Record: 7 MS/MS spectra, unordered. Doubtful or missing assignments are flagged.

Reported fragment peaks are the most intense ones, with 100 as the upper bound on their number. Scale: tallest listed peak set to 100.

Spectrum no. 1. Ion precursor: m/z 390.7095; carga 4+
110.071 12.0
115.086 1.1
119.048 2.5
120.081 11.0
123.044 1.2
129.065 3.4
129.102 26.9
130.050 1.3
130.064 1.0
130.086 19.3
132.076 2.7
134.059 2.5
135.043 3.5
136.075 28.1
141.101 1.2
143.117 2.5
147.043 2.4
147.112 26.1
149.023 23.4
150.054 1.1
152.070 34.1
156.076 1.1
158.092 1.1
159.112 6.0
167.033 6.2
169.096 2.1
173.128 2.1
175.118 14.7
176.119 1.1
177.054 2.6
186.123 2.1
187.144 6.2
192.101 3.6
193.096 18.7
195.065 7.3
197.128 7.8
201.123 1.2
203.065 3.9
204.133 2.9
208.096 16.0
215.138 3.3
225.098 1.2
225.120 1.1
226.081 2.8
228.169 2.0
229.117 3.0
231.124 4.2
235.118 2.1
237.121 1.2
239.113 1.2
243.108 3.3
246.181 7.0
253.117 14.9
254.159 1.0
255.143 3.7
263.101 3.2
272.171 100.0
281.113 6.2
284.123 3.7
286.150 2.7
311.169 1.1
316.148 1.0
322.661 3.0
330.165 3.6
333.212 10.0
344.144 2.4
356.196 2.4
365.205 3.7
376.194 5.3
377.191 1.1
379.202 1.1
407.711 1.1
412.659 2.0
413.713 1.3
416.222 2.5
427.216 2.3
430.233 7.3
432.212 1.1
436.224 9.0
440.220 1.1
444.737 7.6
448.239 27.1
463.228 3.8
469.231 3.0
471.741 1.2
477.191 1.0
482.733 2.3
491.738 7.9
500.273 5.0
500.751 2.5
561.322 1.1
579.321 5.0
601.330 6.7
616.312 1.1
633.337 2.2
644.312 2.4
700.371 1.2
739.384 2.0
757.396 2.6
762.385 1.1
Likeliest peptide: (+57.02)-GYKHTLNQIDSVK
Assignment confidence: 0.45
Next best: GYK(+57.02)HTLNQIDSVK 0.15; GYKH(+57.02)TLNQIDSVK 0.10; anything else 0.30
What each peak is, assuming the first:
* 110.071 = Imm-H
* 129.102 = y1-H2O
* 130.086 = y1-NH3
* 136.075 = Imm-Y
* 147.112 = y1
* 228.169 = y2-H2O
* 246.181 = y2
* 316.148 = internal IDS
* 322.661 = b5++
* 333.212 = y3
* 379.202 = b6++
* 427.216 = b7-H2O++
* 436.224 = b7++
* 448.239 = y4
* 491.738 = b8-NH3++
* 500.273 = y9-H2O++
* 561.322 = y5
* 644.312 = b5
* 739.384 = b6-H2O
* 757.396 = b6

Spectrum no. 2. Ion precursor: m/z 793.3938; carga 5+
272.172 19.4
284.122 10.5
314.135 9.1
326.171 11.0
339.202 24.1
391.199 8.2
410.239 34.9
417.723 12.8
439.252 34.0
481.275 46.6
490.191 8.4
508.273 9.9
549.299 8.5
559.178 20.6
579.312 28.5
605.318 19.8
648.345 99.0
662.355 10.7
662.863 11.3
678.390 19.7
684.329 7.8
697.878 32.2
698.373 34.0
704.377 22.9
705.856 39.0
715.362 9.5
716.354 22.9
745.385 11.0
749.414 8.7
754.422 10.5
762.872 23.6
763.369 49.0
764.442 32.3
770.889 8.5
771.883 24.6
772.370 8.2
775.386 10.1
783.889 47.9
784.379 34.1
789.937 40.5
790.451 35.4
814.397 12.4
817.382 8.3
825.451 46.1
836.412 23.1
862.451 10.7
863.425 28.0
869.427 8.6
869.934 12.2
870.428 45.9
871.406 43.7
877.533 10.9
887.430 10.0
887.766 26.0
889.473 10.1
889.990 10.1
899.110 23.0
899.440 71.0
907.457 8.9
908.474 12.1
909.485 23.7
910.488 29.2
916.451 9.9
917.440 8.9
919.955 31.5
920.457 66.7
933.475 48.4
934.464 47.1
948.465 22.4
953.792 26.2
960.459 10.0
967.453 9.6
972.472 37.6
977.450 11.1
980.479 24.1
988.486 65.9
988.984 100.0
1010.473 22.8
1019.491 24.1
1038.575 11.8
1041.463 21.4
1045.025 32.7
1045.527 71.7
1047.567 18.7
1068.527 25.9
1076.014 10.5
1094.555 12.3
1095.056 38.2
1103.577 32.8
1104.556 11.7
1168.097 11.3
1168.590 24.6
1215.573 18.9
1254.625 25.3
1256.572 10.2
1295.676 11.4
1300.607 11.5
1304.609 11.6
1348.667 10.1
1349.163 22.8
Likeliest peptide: SKVTANN(+0.98)FALGYSTGDFVLHTNVNDGREFGGLIYQR with an M+1 precursor
Assignment confidence: 0.30
Next best: SKVTANNFALGYSTGDFVLHTNVN(+0.98)DGREFGGLIYQR with an M+1 precursor 0.25; SKVTAN(+0.98)NFALGYSTGDFVLHTNVNDGREFGGLIYQR with an M+1 precursor 0.25; anything else 0.20
What each peak is, assuming the first:
* 648.345 = y11++
* 705.856 = y12++
* 716.354 = b7
* 762.872 = y13++
* 763.369 = y13++ isotope
* 814.397 = b16++
* 836.412 = y22+++
* 863.425 = b8
* 869.427 = y15++
* 869.934 = y15++ isotope
* 899.110 = y24+++
* 899.440 = y24+++ isotope
* 916.451 = b9-H2O
* 917.440 = b9-NH3
* 919.955 = y16++
* 920.457 = y16++ isotope
* 934.464 = b9
* 972.472 = y26+++
* 988.486 = y17++
* 988.984 = y17++ isotope
* 1045.025 = y18++
* 1045.527 = y18++ isotope
* 1094.555 = y19++
* 1095.056 = y19++ isotope
* 1104.556 = b11
* 1168.097 = y20++
* 1168.590 = y20++ isotope
* 1295.676 = y11

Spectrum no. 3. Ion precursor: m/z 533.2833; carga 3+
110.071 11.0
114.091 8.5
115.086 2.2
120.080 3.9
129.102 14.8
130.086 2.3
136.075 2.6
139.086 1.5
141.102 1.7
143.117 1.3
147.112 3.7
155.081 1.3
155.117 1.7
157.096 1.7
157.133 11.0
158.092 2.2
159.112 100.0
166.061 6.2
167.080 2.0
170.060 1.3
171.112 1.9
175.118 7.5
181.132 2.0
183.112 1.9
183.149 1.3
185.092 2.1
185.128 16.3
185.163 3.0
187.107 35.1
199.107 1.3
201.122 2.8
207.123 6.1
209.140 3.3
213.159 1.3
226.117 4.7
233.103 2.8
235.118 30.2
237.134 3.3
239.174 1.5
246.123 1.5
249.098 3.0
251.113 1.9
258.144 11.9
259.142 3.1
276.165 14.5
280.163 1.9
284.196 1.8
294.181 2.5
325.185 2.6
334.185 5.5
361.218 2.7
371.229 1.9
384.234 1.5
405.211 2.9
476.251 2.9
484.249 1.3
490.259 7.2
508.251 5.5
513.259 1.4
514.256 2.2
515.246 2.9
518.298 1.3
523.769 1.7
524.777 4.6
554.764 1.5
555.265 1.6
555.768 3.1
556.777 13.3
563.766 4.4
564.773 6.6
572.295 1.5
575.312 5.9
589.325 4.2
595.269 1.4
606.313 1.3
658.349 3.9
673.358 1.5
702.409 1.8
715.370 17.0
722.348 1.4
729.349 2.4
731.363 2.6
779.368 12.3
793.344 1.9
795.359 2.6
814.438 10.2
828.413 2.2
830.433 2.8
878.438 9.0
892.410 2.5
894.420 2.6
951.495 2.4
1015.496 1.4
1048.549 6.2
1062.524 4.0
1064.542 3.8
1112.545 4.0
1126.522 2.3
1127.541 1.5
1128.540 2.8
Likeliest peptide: SVALVPHVGM(+31.99)GLETR
Assignment confidence: 0.90
Next best: none found
Elemental formula: C68H116N20O22S
Intensity explained: 41%
What each peak is:
* 110.071 = Imm-H
* 158.092 = y1-NH3
* 159.112 = a2
* 175.118 = y1
* 187.107 = b2
* 258.144 = b3
* 259.142 = y2-NH3
* 276.165 = y2
* 284.196 = internal VAL
* 334.185 = internal VPH
* 371.229 = b4
* 405.211 = y3
* 518.298 = y4
* 555.768 = y10-H2O++
* 564.773 = y10++
* 575.312 = y5
* 795.359 = y7
* 894.420 = y8
* 1062.524 = b11-H2O
* 1128.540 = y10

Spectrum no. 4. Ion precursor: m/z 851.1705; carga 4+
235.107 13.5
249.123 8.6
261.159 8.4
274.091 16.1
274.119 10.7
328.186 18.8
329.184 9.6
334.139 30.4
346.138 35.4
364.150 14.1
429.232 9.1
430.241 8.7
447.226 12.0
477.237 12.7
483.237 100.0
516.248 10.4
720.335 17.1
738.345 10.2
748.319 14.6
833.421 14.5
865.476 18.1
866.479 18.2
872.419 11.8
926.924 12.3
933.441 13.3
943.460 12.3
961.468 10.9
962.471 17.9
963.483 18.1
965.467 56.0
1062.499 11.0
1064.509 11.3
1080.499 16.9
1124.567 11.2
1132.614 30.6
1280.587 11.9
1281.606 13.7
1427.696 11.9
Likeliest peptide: LVDTFLEDVKNLYHSEAFSIN(+0.98)FRDAEEAK
Assignment confidence: 0.90
Next best: none found
Elemental formula: C153H229N37O51
Intensity explained: 55%
What each peak is:
* 235.107 = internal FS
* 249.123 = internal TF
* 261.159 = internal FL
* 328.186 = b3
* 329.184 = y3-H2O
* 346.138 = internal DTF-H2O
* 364.150 = internal DTF
* 429.232 = b4
* 477.237 = internal DTFL
* 483.237 = y8++
* 933.441 = b8
* 943.460 = b16-H2O++
* 965.467 = y8
* 1062.499 = y9-H2O
* 1064.509 = y18++
* 1080.499 = y9
* 1280.587 = y11
* 1427.696 = y12

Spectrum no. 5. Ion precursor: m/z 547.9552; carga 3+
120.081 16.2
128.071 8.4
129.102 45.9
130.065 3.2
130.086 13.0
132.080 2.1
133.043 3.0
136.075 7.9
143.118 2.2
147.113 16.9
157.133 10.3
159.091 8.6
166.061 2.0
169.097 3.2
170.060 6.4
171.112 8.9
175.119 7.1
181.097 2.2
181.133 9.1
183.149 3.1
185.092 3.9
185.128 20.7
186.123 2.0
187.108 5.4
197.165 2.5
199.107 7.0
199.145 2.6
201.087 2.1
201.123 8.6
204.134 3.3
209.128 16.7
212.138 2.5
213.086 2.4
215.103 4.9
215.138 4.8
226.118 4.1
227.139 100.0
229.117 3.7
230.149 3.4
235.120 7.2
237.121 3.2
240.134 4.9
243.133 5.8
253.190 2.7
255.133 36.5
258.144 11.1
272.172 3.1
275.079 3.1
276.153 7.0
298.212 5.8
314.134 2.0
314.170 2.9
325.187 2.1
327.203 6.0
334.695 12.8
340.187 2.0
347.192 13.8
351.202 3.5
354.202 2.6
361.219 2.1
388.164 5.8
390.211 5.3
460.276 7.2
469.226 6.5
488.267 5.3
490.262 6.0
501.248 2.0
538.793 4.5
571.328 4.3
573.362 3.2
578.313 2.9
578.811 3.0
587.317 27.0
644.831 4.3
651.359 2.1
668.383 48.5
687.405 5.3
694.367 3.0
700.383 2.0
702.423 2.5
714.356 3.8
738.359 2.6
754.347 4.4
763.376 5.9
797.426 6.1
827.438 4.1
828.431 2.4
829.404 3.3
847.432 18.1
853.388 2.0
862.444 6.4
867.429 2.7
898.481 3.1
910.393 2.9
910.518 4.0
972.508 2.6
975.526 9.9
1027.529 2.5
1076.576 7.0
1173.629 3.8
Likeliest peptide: (+26.02)-EVVDPTKC(+57.02)NLLAEK
Assignment confidence: 0.85
Next best: anything else 0.15
Intensity explained: 62%
What each peak is:
* 128.071 = a1
* 129.102 = y1-H2O
* 130.086 = y1-NH3
* 133.043 = Imm-C(cam)
* 147.113 = y1
* 157.133 = internal LA-CO
* 171.112 = internal PT-CO
* 181.097 = internal PT-H2O
* 185.092 = internal DP-CO
* 185.128 = internal LA
* 187.108 = internal VD-CO
* 199.107 = internal PT
* 199.145 = internal VV
* 201.087 = internal AE
* 212.138 = internal TK-H2O
* 213.086 = internal DP
* 215.103 = internal VD
* 227.139 = a2
* 230.149 = internal TK
* 237.121 = b2-H2O
* 255.133 = b2
* 258.144 = y2-H2O
* 275.079 = internal C(+57.02)N
* 276.153 = y2
* 298.212 = internal LLA
* 314.134 = internal DPT
* 314.170 = internal VVD
* 327.203 = internal PTK
* 347.192 = y3
* 354.202 = b3
* 388.164 = internal C(+57.02)NL
* 460.276 = y4
* 469.226 = b4
* 488.267 = y8++
* 501.248 = internal C(+57.02)NLL
* 538.793 = y9++
* 573.362 = y5
* 578.313 = y10-H2O++
* 578.811 = y10-H2O++ isotope
* 587.317 = y10++
* 644.831 = y11++
* 687.405 = y6
* 694.367 = y12++
* 714.356 = internal PTKC(+57.02)NL
* 847.432 = y7
* 975.526 = y8
* 1076.576 = y9
* 1173.629 = y10

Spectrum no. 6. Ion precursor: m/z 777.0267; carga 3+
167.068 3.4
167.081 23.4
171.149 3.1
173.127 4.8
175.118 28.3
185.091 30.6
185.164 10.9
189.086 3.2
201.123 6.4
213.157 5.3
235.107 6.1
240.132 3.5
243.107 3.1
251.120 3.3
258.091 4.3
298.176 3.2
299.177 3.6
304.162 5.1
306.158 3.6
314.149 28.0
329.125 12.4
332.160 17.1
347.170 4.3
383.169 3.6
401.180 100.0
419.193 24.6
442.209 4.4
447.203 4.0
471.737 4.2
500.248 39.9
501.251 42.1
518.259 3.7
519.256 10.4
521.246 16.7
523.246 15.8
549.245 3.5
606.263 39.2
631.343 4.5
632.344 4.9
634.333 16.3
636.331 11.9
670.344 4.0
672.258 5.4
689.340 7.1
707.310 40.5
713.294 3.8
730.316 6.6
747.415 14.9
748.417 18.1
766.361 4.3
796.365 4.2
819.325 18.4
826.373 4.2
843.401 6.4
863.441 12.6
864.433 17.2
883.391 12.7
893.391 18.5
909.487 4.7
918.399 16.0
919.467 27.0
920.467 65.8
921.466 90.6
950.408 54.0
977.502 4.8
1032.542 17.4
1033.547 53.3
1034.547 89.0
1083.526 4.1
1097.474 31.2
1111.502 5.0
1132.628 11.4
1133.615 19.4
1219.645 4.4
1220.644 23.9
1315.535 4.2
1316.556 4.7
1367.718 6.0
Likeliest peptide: LSNSPC(+57.02)ALVASMFGWTGNMER with an M+1 precursor
Assignment confidence: 0.99
Next best: none found
Elemental formula: C99H154N28O31S3
Intensity explained: 22%
What each peak is:
* 173.127 = a2
* 175.118 = y1
* 201.123 = b2
* 304.162 = y2
* 329.125 = internal PC(+57.02)A
* 442.209 = internal PC(+57.02)AL
* 447.203 = y7++
* 549.245 = y4
* 606.263 = y5
* 707.310 = y6
* 713.294 = b7-NH3
* 730.316 = b7
* 826.373 = b8-NH3
* 843.401 = b8
* 893.391 = y7
* 950.408 = y8
* 1083.526 = b11-NH3
* 1097.474 = y9
* 1315.535 = y11

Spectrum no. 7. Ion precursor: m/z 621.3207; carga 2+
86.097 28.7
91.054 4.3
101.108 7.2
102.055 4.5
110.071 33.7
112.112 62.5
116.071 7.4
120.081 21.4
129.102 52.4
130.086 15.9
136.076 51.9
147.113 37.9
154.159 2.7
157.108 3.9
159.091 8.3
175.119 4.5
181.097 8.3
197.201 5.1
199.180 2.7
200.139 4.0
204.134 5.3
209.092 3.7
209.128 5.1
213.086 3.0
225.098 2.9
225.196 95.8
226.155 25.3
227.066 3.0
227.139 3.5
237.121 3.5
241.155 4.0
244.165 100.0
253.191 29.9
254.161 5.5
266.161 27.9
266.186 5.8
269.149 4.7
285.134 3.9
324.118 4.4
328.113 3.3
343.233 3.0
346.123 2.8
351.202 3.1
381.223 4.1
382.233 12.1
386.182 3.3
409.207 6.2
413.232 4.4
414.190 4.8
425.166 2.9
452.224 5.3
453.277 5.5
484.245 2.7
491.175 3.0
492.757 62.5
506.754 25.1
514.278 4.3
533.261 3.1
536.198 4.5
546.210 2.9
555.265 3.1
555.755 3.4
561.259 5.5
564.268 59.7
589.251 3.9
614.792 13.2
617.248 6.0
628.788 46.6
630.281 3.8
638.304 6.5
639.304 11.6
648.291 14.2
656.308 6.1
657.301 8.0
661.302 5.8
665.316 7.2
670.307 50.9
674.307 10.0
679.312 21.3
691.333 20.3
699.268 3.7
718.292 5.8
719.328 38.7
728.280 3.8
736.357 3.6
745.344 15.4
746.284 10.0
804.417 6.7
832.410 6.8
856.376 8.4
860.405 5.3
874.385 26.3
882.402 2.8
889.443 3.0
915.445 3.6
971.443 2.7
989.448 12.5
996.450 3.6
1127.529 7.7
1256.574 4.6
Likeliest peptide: (+26.02)-LLEAC(+57.02)TFHKP
Assignment confidence: 0.85
Next best: anything else 0.15
Intensity explained: 35%
What each peak is:
* 86.097 = Imm-L/I
* 101.108 = Imm-K
* 102.055 = Imm-E
* 110.071 = Imm-H
* 112.112 = a1
* 116.071 = y1
* 120.081 = Imm-F
* 225.196 = a2
* 226.155 = y2-H2O
* 227.139 = y2-NH3
* 244.165 = y2
* 253.191 = b2
* 381.223 = y3
* 382.233 = b3
* 386.182 = y6-H2O++
* 413.232 = internal FHK
* 514.278 = internal TFHK
* 546.210 = internal C(+57.02)TFH
* 860.405 = y7
* 971.443 = y8-H2O
* 989.448 = y8

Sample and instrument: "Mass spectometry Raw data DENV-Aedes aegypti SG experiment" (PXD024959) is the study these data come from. Species in the dataset: Aedes aegypti and Dengue virus. DENV2 virions grown in C6/36 cells, sucrose-gradient purified, incubated 1 h at 30 °C with or without salivary gland extract, re-purified, heat inactivated, precipitated, trypsin digested; LC-MS/MS on Orbitrap; Mascot/Scaffold search. Protein digestion was performed with trypsin.